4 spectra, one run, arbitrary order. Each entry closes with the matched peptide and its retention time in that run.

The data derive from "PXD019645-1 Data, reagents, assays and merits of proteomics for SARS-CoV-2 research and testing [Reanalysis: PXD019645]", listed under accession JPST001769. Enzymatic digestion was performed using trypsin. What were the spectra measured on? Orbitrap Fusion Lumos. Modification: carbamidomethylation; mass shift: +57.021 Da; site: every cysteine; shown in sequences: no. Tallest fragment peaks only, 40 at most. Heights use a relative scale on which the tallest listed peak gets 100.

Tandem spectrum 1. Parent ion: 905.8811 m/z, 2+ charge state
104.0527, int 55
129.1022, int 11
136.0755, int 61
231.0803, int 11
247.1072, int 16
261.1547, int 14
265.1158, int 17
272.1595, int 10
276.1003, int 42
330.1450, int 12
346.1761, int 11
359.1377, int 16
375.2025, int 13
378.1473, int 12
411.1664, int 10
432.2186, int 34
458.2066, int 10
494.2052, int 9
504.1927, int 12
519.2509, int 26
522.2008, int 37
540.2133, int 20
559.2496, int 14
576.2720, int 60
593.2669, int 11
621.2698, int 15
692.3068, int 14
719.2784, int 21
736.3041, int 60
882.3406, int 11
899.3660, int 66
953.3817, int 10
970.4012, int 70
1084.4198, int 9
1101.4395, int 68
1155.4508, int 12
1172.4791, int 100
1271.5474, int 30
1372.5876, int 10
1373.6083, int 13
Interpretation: SGMYTVAMAYCGSGNNK (almost certain)
Annotation: y2 (261.1547) | y4 (432.2186) | y5 (519.2509) | y6 (576.2720) | y7 (736.3041) | y8 (899.3660) | y9 (970.4012) | y10 (1101.4395) | y11 (1172.4791) | y12 (1271.5474) | y13 (1372.5876) | b3 (276.1003) | b5 (540.2133) | y1-H2O (129.1022) | y6-NH3 (559.2496) | y7-NH3 (719.2784) | y8-NH3 (882.3406) | y9-NH3 (953.3817) | y10-NH3 (1084.4198) | y11-NH3 (1155.4508) | b5-H2O (522.2008) | b6-H2O (621.2698) | b7-H2O (692.3068) | int. YT-H2O (247.1072) | int. YT (265.1158) | int. TVA (272.1595) | imm(M) (104.0527) | imm(Y) (136.0755)
Eluted at 9.5 min

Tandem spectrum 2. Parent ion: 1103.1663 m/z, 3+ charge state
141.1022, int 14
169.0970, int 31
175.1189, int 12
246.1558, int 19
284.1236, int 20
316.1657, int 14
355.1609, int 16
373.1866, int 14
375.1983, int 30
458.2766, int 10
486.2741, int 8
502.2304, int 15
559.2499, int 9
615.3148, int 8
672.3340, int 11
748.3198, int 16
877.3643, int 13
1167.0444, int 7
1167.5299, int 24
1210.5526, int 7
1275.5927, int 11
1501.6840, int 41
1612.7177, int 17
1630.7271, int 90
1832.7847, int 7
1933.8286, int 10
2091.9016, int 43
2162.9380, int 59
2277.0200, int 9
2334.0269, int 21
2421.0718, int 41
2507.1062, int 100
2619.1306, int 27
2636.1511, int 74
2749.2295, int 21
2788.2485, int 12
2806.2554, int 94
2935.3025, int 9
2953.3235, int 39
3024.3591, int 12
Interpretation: ADPAFGLESSGIAGTTSDEPERIEESGNDEAR (almost certain)
Annotation: y1 (175.1189) | y2 (246.1558) | y3 (375.1983) | y7 (748.3198) | y8 (877.3643) | y11 (1275.5927) | y13 (1501.6840) | y14 (1630.7271) | y16 (1832.7847) | y17 (1933.8286) | y19 (2091.9016) | y20 (2162.9380) | y23²⁺ (1210.5526) | y24 (2507.1062) | y25 (2636.1511) | y26 (2749.2295) | y27 (2806.2554) | y28 (2953.3235) | y29 (3024.3591) | b3 (284.1236) | b4 (355.1609) | b5 (502.2304) | b6 (559.2499) | b7 (672.3340) | y14-H2O (1612.7177) | y25-NH3 (2619.1306) | y27-H2O (2788.2485) | y28-H2O (2935.3025) | int. PA-CO (141.1022) | int. PA (169.0970) | int. PAF (316.1657) | int. PAFG (373.1866) | int. PAFGLE (615.3148)
Eluted at 11.2 min

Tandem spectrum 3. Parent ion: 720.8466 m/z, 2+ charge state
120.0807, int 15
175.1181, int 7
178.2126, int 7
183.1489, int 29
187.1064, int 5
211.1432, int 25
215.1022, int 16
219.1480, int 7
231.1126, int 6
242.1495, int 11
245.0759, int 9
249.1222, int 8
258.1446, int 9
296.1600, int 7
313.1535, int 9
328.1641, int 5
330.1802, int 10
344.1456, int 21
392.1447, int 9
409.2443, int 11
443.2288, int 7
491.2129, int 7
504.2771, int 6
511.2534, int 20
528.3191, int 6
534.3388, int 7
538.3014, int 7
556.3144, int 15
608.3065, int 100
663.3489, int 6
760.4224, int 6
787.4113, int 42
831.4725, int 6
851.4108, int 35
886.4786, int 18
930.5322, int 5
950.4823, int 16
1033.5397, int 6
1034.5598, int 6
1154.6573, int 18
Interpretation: VDEFVGMLDM(ox)LR (highly likely)
Annotation: y1 (175.1181) | y5 (663.3489) | y7 (851.4108) | y8 (950.4823) | b2 (215.1022) | b3 (344.1456) | b4 (491.2129) | y7-CH4SO (787.4113) | y8-CH4SO (886.4786) | a2 (187.1064) | int. DEF (392.1447) | imm(F) (120.0807)
Eluted at 15.0 min

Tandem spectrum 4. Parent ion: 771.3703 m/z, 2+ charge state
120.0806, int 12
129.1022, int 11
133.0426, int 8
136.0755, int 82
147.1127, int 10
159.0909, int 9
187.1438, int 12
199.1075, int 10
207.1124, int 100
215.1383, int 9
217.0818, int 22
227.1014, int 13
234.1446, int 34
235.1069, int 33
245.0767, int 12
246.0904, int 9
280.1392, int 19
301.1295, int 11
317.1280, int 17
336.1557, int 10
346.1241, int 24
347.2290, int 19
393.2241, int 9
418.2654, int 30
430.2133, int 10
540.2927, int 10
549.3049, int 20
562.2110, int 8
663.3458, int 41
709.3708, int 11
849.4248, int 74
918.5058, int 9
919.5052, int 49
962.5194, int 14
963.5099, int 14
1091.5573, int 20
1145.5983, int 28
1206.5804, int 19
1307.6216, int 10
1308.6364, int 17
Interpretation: AYTDELWNMALSK (almost certain)
Annotation: y1 (147.1127) | y2 (234.1446) | y3 (347.2290) | y4 (418.2654) | y5 (549.3049) | y6 (663.3458) | y7 (849.4248) | y8 (962.5194) | y9 (1091.5573) | y10 (1206.5804) | y11 (1307.6216) | b2 (235.1069) | b3 (336.1557) | y1-H2O (129.1022) | b5-H2O (562.2110) | a2 (207.1124) | int. TD (217.0818) | int. DE (245.0767) | int. NM (246.0904) | int. WN (301.1295) | int. NMA (317.1280) | int. TDE (346.1241) | int. NMAL (430.2133) | imm(Y) (136.0755) | imm(W) (159.0909)
Eluted at 14.2 min